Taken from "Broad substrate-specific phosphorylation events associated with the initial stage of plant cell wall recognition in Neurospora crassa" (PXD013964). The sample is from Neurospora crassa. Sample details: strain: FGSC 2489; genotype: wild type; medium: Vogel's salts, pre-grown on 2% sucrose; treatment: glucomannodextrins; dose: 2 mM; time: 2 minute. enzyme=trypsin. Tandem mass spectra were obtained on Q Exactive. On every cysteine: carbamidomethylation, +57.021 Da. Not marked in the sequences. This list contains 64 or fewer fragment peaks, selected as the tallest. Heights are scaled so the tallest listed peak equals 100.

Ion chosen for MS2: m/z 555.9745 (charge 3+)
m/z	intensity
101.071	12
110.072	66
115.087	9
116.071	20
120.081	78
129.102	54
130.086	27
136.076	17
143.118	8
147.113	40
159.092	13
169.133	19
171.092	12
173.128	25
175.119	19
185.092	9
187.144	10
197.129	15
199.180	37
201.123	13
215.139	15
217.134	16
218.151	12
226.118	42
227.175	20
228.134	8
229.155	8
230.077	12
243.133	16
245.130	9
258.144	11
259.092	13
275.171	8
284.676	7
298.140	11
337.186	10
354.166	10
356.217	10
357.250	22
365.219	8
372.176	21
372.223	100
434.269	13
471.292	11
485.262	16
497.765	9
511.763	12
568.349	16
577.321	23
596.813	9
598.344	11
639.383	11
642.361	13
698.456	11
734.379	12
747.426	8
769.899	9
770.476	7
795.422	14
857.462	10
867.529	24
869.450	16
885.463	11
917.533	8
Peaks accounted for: 147.113 = y1 +K, 275.171 = y2 +Q, 372.223 = y3 +P, 471.292 = y4 +V, 568.349 = y5 +P, 284.676 = y5++, 639.383 = y6 +A, 227.175 = b2 +LL, 356.217 = b3 +E, 485.262 = b4 +E, 598.344 = b5 +L, 129.102 = y1-H2O, 130.086 = y1-NH3, 258.144 = y2-NH3, 199.180 = a2, 354.166 = internal LEE-H2O, 365.219 = internal APVP, 372.176 = internal LEE, 101.071 = immonium Q
Suggested sequence: LLEELLNSDAPVPQK
Confidence in the match: 99%
Not ruled out: nothing close
Theoretical neutral mass: 1664.8985 Da; Error: +1.9 ppm; Explained intensity: 37%; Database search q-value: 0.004; From protein: Transaldolase (NCU02136, Q7SE40); Termini: one end was not made by the enzyme; Residues the ladder does not order: L6-D9